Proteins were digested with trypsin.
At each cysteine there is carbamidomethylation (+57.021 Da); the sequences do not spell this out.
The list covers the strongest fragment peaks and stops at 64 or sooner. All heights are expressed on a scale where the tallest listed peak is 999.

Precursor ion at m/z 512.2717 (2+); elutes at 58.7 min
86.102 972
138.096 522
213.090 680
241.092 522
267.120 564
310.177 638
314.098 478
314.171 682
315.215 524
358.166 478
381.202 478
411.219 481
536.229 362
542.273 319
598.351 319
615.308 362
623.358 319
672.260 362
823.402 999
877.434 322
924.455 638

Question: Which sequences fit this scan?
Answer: {"VTEALEAYK": "almost certain, 99%"}

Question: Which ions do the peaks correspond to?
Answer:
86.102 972 n/a
138.096 522 n/a
213.090 680 n/a
241.092 522 n/a
267.120 564 n/a
310.177 638 y2
314.098 478 n/a
314.171 682 internal-EAL
315.215 524 n/a
358.166 478 n/a
381.202 478 y3
411.219 481 n/a
536.229 362 n/a
542.273 319 n/a
598.351 319 n/a
615.308 362 n/a
623.358 319 y5
672.260 362 n/a
823.402 999 y7
877.434 322 b8
924.455 638 y8

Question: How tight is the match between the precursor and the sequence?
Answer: Since the calculated m/z is 512.2715, the error works out to +0.4 ppm.

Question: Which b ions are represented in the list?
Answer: b8.